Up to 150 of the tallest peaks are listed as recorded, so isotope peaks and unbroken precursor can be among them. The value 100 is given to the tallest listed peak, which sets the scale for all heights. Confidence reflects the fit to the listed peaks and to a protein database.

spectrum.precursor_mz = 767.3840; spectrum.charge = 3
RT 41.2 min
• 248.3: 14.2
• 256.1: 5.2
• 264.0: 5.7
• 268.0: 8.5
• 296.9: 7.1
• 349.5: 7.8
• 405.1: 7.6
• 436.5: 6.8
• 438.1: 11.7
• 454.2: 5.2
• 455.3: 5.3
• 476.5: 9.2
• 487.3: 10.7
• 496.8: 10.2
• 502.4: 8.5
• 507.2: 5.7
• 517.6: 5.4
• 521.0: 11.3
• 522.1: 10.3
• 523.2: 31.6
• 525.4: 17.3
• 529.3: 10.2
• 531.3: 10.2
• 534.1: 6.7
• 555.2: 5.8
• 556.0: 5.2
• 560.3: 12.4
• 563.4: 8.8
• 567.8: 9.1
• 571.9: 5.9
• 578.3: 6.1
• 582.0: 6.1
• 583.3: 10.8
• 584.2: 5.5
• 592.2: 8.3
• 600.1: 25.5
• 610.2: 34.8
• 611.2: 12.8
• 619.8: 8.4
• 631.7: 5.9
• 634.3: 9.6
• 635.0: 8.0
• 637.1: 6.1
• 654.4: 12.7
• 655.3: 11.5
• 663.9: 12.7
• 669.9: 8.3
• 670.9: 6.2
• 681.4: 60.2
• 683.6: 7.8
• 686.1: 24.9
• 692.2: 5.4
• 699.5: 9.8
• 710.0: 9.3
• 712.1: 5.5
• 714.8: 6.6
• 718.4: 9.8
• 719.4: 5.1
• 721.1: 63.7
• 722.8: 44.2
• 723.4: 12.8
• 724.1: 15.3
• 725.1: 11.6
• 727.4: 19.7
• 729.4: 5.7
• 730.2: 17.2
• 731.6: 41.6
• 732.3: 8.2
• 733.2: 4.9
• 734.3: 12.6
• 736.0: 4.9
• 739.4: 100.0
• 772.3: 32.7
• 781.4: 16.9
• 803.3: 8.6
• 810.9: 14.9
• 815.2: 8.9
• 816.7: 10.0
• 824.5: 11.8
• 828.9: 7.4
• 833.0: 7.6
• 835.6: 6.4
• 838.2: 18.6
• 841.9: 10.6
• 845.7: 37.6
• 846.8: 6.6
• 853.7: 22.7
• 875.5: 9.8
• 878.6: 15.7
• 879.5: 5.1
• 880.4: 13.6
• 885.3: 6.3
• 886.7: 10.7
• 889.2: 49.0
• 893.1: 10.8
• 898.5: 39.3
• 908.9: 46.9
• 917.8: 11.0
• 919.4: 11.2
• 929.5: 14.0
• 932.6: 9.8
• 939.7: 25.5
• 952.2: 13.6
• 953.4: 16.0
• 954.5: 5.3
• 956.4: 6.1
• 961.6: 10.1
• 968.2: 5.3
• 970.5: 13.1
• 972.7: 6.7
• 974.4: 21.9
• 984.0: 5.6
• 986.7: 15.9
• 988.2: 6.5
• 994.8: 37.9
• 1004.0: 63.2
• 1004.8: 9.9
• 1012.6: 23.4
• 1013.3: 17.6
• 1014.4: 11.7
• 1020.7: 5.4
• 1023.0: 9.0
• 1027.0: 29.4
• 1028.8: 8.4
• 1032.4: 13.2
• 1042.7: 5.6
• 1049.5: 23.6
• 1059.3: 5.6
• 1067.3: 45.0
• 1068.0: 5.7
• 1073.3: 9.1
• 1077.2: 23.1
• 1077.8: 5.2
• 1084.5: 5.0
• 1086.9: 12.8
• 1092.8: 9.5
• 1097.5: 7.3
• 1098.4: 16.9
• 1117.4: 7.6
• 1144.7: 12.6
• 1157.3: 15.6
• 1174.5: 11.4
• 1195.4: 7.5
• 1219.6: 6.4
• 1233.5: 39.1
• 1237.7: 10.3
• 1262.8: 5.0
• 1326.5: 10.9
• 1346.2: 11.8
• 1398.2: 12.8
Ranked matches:
1) (cam)-FAQTLEKVC(cam)VQTVESGAM(ox)TK: 50%
2) another sequence or form: 50%
Neutral mass: 2299.130 Da
Annotation:
739.4 y7
681.4 b11^2+
889.2 b15^2+
908.9 b16-H2O^2+
1067.3 y10
722.8 b12-H2O^2+
731.6 b12^2+
898.5 y16^2+
1233.5 b10
845.7 b14^2+
610.2 y6
772.3 b13-H2O^2+
523.2 y5
1027.0 b18^2+
974.4 b8
838.2 y8
781.4 b13^2+
953.4 b17^2+
611.2 y6 iso1
663.9 y12^2+
438.1 b7^2+
917.8 b16^2+
1326.5 y12
841.9 y15^2+
875.5 b7
567.8 b9^2+
592.2 y6-H2O
1117.4 b9-NH3
534.1 y10^2+
956.4 b8-H2O

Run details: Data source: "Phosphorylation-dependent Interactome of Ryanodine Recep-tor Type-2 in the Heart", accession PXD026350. The sample material stems from Mus musculus. Recorded for this sample: material: heart ventricle lysate. The protease here was trypsin. MS2 spectra: CID, acquired on LTQ Orbitrap Discovery. The fragment scans are low resolution (about ±0.5 m/z).